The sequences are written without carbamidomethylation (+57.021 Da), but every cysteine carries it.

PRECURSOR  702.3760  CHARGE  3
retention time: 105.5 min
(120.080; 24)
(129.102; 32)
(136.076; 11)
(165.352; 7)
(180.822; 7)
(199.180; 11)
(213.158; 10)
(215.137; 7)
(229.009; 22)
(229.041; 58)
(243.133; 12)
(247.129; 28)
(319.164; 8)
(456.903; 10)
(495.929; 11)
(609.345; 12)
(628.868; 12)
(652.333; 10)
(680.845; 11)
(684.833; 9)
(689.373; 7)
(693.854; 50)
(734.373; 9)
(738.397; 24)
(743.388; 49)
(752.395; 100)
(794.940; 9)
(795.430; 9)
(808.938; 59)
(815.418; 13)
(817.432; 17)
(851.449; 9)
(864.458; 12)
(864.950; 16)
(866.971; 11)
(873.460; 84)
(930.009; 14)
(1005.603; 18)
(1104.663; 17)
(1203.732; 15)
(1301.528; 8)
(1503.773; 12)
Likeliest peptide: KVESELRSICTTVLELLD
Confidence: high
Not ruled out: nothing close
Modifications: only the fixed ones | Calculated mass: 2104.1086 Da | Bonds covered: 5 of 17 | Measured neutral mass: 2104.106 Da | Residues whose order the peaks leave open: K1-T11, T12-V13, L17-D18
Fragment annotation: 213.158 (int. VL), 243.133 (int. EL), 247.129 (y2), 652.333 (b11²⁺), 693.854 (b12-H2O²⁺), 743.388 (b13-H2O²⁺), 752.395 (b13²⁺), 808.938 (b14²⁺), 864.458 (b15-H2O²⁺), 864.950 (b15-NH3²⁺), 873.460 (b15²⁺), 930.009 (b16²⁺), 1503.773 (b13)

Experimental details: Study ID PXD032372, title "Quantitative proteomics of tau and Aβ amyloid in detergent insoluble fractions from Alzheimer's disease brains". This sample is of Homo sapiens origin. Recorded for this sample: material: frontal cortex; clinical group: Alzheimer's disease. Cleavage enzyme: Lys-N. Acquisition: HCD on Orbitrap Eclipse.